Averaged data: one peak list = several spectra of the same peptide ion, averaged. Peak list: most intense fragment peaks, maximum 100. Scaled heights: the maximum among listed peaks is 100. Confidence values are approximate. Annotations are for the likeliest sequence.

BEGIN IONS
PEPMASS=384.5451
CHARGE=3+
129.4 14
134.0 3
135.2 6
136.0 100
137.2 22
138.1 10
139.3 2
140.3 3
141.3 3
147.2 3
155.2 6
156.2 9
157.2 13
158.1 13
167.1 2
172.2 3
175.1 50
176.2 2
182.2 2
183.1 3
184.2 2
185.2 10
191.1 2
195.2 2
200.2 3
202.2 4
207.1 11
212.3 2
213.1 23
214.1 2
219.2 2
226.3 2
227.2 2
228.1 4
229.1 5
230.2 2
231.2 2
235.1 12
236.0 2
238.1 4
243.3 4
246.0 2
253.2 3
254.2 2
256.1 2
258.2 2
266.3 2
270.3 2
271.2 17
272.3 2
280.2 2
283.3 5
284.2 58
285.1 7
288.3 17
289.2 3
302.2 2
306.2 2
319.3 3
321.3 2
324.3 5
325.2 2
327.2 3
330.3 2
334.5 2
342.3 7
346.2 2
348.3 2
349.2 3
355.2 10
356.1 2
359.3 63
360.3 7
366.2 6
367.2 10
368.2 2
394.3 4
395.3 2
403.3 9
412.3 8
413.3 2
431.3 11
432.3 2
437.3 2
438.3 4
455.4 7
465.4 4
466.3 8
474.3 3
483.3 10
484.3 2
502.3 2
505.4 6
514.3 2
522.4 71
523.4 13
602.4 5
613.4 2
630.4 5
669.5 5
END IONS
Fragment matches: {"136.0": "imm. Y", "522.4": "y4", "359.3": "y3", "175.1": "y1", "271.2": "y2-NH3", "288.3": "y2", "523.4": "y4 isotope", "158.1": "y1-NH3", "157.2": "y1-H2O", "483.3": "b5", "412.3": "b4", "360.3": "y3 isotope", "630.4": "b6", "394.3": "b4-H2O", "200.2": "b2", "172.2": "a2", "413.3": "b4 isotope", "484.3": "b5 isotope"}
What it could be:
#1 KAPDAFYALR (confidence 0.99)
Elemental formula: C54H82N14O14 | Calculated mass: 1150.6135 Da | Explained intensity: 49%

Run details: Sampled organism(s): Zea mays. The data were collected using HCD fragmentation. The fragment scans are low resolution (about ±0.5 m/z).